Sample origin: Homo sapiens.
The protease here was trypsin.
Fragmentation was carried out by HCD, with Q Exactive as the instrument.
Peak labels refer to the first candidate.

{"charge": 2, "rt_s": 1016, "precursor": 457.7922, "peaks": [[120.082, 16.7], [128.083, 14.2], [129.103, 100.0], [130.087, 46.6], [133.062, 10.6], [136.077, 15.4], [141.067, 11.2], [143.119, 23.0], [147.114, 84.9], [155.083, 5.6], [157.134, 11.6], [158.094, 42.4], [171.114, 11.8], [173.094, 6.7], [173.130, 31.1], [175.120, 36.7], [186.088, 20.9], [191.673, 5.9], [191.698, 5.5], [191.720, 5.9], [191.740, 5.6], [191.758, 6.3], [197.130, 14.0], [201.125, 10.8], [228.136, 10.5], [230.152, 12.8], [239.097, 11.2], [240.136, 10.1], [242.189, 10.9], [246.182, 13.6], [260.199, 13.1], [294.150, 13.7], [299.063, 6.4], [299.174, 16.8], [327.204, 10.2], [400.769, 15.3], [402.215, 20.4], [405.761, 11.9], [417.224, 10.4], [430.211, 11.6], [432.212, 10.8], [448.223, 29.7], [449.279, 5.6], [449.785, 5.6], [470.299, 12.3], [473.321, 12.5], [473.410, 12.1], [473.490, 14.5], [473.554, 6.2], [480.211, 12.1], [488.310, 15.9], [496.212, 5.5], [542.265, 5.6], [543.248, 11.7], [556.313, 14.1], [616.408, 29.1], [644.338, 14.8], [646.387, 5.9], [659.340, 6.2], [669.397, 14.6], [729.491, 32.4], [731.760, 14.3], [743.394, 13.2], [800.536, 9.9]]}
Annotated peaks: 129.10 [y1-H2O], 147.11 [y1], 130.09 [y1-NH3], 158.09 [a2], 729.49 [y6], 616.41 [y5], 186.09 [b2], 299.17 [b3], 488.31 [y4], 400.77 [y7²⁺], 669.40 [b6], 556.31 [b5], 246.18 [y2], 470.30 [y4-H2O], 800.54 [y7], 449.79 [p-NH3²⁺ M+1], 449.28 [p-NH3²⁺]
Interpretation: NALKEIVK (99%)
Modifications: none; Chemical formula: C41H75N11O12; Monoisotopic mass: 913.5597 Da; Precursor error: +11.1 ppm; Intensity explained: 45%; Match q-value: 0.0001; Organism: Homo sapiens